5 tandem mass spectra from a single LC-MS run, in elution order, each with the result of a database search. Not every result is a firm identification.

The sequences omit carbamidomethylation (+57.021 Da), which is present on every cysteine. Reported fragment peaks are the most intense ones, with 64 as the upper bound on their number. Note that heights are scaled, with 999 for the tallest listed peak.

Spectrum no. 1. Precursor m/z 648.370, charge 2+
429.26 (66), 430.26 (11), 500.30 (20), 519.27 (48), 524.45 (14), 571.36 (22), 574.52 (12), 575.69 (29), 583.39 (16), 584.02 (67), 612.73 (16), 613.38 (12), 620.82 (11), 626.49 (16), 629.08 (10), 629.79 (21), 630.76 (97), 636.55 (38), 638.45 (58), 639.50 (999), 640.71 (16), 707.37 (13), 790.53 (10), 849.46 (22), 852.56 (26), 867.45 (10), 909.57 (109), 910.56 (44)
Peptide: EALEKAGPAPKGK
Certainty: 0.90
Molecular formula: C57H98N16O18 | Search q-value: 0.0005 | Protein match: Actin maturation protease (Actmap, J3QPC3) | Protein positions: 93-105 | Organism: Mus musculus
Peak assignments:
429.26 66 y4
430.26 11 y4 13C
500.30 20 y5
519.27 48 ?
524.45 14 ?
571.36 22 b5
574.52 12 ?
575.69 29 ?
583.39 16 ?
584.02 67 y12^2+
612.73 16 ?
613.38 12 ?
620.82 11 ?
626.49 16 ?
629.08 10 ?
629.79 21 ?
630.76 97 ?
636.55 38 ?
638.45 58 ?
639.50 999 precursor-18^2+
640.71 16 ?
707.37 13 ?
790.53 10 ?
849.46 22 b9-18
852.56 26 ?
867.45 10 ?
909.57 109 ?
910.56 44 ?

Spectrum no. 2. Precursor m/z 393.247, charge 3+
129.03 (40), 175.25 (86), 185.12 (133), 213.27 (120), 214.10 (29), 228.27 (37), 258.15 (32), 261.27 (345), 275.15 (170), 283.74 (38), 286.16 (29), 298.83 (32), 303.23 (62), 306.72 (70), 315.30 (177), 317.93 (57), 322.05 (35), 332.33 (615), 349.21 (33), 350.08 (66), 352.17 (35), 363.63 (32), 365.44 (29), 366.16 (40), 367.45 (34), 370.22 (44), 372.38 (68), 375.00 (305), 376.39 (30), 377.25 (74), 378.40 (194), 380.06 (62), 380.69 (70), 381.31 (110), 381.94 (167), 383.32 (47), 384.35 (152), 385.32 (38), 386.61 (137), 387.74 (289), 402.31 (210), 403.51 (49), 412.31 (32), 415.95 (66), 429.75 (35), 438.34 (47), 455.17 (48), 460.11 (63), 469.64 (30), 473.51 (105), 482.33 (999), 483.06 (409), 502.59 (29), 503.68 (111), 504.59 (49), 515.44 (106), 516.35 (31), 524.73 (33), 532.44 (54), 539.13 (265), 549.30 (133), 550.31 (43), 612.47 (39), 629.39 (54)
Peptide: LRAAHNLVKR
Certainty: 0.99
Molecular formula: C51H92N20O12 | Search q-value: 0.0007 | Protein match: ATP-dependent 6-phosphofructokinase, muscle type (Pfkm, P47857) | Protein positions: 99-108 | Organism: Mus musculus
Peak assignments:
129.03 40 ?
175.25 86 y1
185.12 133 ?
213.27 120 ?
214.10 29 ?
228.27 37 ?
258.15 32 ?
261.27 345 ?
275.15 170 b5^2+
283.74 38 ?
286.16 29 ?
298.83 32 ?
303.23 62 y2
306.72 70 ?
315.30 177 y5^2+
317.93 57 ?
322.05 35 ?
332.33 615 b6^2+
349.21 33 ?
350.08 66 ?
352.17 35 ?
363.63 32 ?
365.44 29 ?
366.16 40 ?
367.45 34 ?
370.22 44 ?
372.38 68 ?
375.00 305 ?
376.39 30 ?
377.25 74 ?
378.40 194 ?
380.06 62 ?
380.69 70 ?
381.31 110 ?
381.94 167 ?
383.32 47 ?
384.35 152 ?
385.32 38 ?
386.61 137 ?
387.74 289 ?
402.31 210 y3
403.51 49 y3 13C
412.31 32 b4
415.95 66 ?
429.75 35 ?
438.34 47 ?
455.17 48 ?
460.11 63 ?
469.64 30 ?
473.51 105 ?
482.33 999 ?
483.06 409 ?
502.59 29 ?
503.68 111 ?
504.59 49 ?
515.44 106 y4
516.35 31 y4 13C
524.73 33 ?
532.44 54 ?
539.13 265 ?
549.30 133 b5
550.31 43 b5 13C
612.47 39 ?
629.39 54 y5

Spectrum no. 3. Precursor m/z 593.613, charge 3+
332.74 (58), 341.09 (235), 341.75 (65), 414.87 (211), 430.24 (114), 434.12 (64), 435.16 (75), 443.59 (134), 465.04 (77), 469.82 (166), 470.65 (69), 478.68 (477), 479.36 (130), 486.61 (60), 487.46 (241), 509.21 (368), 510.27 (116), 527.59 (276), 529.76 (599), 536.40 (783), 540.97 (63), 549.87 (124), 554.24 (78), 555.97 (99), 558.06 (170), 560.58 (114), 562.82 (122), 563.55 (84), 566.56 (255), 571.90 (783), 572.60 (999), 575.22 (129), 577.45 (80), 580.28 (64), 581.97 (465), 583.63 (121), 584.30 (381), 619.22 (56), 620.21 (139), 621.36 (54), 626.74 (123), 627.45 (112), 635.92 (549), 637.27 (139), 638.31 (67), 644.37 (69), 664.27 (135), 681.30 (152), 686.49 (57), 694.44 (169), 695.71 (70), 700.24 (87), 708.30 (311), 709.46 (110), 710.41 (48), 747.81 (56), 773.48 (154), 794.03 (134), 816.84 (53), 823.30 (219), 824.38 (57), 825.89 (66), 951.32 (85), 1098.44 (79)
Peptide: KRHSGDFGADAQGAM(ox)SK
Certainty: 0.99
Molecular formula: C72H115N25O26S | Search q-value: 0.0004 | Protein match: Myoglobin (Mb, P04247) | Protein positions: 118-134 | Organism: Mus musculus
Peak assignments:
332.74 58 ?
341.09 235 b6^2+
341.75 65 ?
414.87 211 b7^2+
430.24 114 ?
434.12 64 ?
435.16 75 y4-17
443.59 134 b8^2+ or b13^3+
465.04 77 ?
469.82 166 b9-18^2+
470.65 69 ?
478.68 477 b9^2+
479.36 130 ?
486.61 60 ?
487.46 241 ?
509.21 368 y5
510.27 116 y5 13C
527.59 276 ?
529.76 599 ?
536.40 783 b10^2+
540.97 63 ?
549.87 124 y11^2+
554.24 78 ?
555.97 99 ?
558.06 170 ?
560.58 114 ?
562.82 122 b11-18^2+
563.55 84 ?
566.56 255 ?
571.90 783 b11^2+
572.60 999 ?
575.22 129 ?
577.45 80 ?
580.28 64 ?
581.97 465 ?
583.63 121 ?
584.30 381 ?
619.22 56 y6-18
620.21 139 y6-17
621.36 54 y6-17 13C
626.74 123 b12-18^2+ or y13-18^2+
627.45 112 ?
635.92 549 y13^2+ or b12^2+
637.27 139 y6
638.31 67 y6 13C
644.37 69 ?
664.27 135 b13^2+ or b6-17
681.30 152 b6
686.49 57 ?
694.44 169 ?
695.71 70 ?
700.24 87 b14^2+
708.30 311 y7
709.46 110 y7 13C
710.41 48 ?
747.81 56 y15^2+
773.48 154 b15^2+
794.03 134 ?
816.84 53 ?
823.30 219 y8
824.38 57 y8 13C
825.89 66 y16^2+
951.32 85 y10
1098.44 79 y11

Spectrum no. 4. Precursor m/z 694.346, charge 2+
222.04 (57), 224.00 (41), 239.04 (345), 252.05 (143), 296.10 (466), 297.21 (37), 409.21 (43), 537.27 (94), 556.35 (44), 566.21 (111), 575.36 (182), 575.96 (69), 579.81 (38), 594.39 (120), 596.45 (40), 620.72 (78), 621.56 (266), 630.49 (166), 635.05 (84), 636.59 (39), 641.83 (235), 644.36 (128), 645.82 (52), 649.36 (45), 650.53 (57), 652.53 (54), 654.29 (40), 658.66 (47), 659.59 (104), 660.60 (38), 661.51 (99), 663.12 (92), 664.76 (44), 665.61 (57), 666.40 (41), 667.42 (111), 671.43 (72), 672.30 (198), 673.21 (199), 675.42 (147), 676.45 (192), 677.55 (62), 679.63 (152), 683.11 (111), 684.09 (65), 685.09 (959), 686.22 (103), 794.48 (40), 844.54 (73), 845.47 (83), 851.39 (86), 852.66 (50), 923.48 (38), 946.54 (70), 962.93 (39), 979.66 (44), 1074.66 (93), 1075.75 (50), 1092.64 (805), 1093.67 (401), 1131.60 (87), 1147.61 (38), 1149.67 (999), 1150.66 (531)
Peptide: none found

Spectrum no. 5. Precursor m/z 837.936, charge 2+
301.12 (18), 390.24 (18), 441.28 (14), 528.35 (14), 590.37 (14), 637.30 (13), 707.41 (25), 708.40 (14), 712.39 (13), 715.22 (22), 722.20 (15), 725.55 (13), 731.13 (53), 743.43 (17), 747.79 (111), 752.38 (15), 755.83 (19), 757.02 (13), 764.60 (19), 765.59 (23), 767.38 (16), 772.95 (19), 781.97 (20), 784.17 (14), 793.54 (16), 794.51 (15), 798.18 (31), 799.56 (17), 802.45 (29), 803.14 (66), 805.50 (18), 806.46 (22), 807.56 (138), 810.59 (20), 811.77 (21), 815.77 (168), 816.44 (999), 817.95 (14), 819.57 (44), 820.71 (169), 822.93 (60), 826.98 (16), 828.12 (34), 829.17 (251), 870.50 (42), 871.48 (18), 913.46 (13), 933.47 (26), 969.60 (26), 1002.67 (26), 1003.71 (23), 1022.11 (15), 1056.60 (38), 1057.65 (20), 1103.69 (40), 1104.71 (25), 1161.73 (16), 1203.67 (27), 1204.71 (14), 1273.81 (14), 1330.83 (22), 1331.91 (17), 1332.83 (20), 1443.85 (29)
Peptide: LTKEFSVYMTKDGR
Certainty: 0.90
Molecular formula: C74H119N19O23S | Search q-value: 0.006 | Protein match: Aspartate aminotransferase, mitochondrial (Got2, P05202) | Protein positions: 394-407 | Organism: Mus musculus
Peak assignments:
301.12 18 ?
390.24 18 ?
441.28 14 ?
528.35 14 ?
590.37 14 ?
637.30 13 ?
707.41 25 y6
708.40 14 y6 13C
712.39 13 ?
715.22 22 ?
722.20 15 ?
725.55 13 ?
731.13 53 y12^2+
743.43 17 ?
747.79 111 ?
752.38 15 ?
755.83 19 ?
757.02 13 ?
764.60 19 ?
765.59 23 ?
767.38 16 ?
772.95 19 ?
781.97 20 ?
784.17 14 ?
793.54 16 ?
794.51 15 ?
798.18 31 ?
799.56 17 ?
802.45 29 ?
803.14 66 ?
805.50 18 b7
806.46 22 ?
807.56 138 ?
810.59 20 ?
811.77 21 ?
815.77 168 ?
816.44 999 ?
817.95 14 ?
819.57 44 ?
820.71 169 ?
822.93 60 ?
826.98 16 ?
828.12 34 ?
829.17 251 precursor-18^2+
870.50 42 y7
871.48 18 y7 13C
913.46 13 ?
933.47 26 ?
969.60 26 y8
1002.67 26 ?
1003.71 23 ?
1022.11 15 ?
1056.60 38 y9
1057.65 20 y9 13C
1103.69 40 ?
1104.71 25 ?
1161.73 16 ?
1203.67 27 y10
1204.71 14 y10 13C
1273.81 14 ?
1330.83 22 ?
1331.91 17 ?
1332.83 20 y11
1443.85 29 ?

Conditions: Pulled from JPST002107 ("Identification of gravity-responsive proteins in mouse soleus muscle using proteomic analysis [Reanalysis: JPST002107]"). Biological source: Mus musculus. Soleus muscle proteins, apparently split into soluble and insoluble fractions, tryptic digestion, LC-MS/MS data-dependent acquisition on LTQ Orbitrap Elite; Mascot search against UniProt, 1% FDR; label-free quantification in Progenesis. Proteins were proteolysed with trypsin. These are CID spectra acquired on LTQ Orbitrap Elite. Expect fragment mass errors of up to 0.5 m/z.